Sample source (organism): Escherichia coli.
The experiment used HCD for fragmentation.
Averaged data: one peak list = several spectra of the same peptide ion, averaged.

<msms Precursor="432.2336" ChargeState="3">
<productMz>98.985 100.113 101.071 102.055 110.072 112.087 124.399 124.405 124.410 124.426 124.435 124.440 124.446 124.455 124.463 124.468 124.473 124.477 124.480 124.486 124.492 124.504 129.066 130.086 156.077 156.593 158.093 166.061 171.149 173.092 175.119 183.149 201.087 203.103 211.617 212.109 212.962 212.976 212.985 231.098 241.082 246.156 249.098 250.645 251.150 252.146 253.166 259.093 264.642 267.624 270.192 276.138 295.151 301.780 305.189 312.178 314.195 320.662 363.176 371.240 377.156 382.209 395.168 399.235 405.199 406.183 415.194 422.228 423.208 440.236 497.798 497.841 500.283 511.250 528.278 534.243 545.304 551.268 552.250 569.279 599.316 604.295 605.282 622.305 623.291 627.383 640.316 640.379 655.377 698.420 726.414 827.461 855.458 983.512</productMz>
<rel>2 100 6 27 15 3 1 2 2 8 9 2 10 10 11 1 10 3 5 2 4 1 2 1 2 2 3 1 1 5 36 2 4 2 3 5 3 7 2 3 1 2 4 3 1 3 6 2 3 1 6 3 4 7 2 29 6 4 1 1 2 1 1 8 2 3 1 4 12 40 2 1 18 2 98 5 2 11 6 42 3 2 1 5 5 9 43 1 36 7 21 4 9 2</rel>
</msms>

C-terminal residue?
It is arginine (R).

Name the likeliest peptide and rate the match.
LREEI[Methyl]AEQHR, probability 99%

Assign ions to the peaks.
b4 528.28
y5 640.32
y4 569.28
y3 440.24
b5 655.38
y1 175.12
y2 312.18
immonium E 102.06
b6 726.41
a4 500.28
immonium H 110.07
y3-NH3 423.21
y4-H2O 551.27
a5 627.38
b7 855.46
b3 399.24
a6 698.42
immonium Q 101.07
y4-NH3 552.25
b2 270.19
b2-NH3 253.17
internal-AE-CO 173.09
y3-NH3^2 212.11
y5-NH3 623.29
y5-H2O 622.31
y2-NH3 295.15
y5^2 320.66
a7 827.46
internal-AE 201.09
y3-H2O 422.23
y4-H2O^2 276.14
b4^2 264.64
y1-NH3 158.09
internal-EE-CO 231.10
immonium R-NH3 112.09
internal-EQH-H2O 377.16
y2^2 156.59
internal-EE 259.09
b4-NH3 511.25
b8 983.51
a3 371.24
internal-EE-H2O 241.08
b3-NH3 382.21
internal-REE 415.19
internal-EQH 395.17